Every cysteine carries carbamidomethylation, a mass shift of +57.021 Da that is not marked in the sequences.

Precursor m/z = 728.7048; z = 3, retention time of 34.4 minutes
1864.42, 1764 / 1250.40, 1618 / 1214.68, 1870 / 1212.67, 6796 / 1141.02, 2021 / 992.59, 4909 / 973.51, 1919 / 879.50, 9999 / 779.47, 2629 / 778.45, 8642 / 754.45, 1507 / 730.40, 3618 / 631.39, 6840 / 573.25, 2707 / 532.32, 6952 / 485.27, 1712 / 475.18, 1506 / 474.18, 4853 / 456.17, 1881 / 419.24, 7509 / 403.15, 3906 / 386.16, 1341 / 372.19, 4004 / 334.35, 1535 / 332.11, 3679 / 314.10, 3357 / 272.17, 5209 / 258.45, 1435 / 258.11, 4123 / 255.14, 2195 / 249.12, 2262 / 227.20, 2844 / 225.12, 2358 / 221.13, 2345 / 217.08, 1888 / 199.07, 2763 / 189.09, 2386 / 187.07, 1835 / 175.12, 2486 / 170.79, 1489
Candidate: DTDAAVGDNIGYITFVLFPR
Estimated probability: 0.99
Competing matches: none found
Calculated monoisotopic mass: 2183.0899 Da
Precursor mass error: +1.2 ppm
Cleavages seen: 14 of 19
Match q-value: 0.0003
Species: Homo sapiens
Observed mass: 2183.093 Da
Annotated peaks:
175.12,y1
187.07,internal DA
189.09,a2
199.07,b2-H2O
217.08,b2
221.13,internal TF-CO
249.12,internal TF
255.14,y2-NH3
258.11,internal DAA
272.17,y2
314.10,b3-H2O
332.11,b3
403.15,b4
419.24,y3
456.17,b5-H2O
474.18,b5
532.32,y4
573.25,b6
631.39,y5
778.45,y6
879.50,y7
992.59,y8
1212.67,y10

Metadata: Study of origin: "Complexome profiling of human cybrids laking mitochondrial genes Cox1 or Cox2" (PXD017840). Organism(s): Homo sapiens. The sample: run type: fraction series; strain: 143B osteosarcoma-derived cybrid; genotype: lacking mitochondrial MT-CO2 (Cox2); extract: blue-native gel slice, in-gel tryptic digest; fraction: 30. Proteolytic enzyme: trypsin. Spectra were recorded on Q Exactive using HCD fragmentation.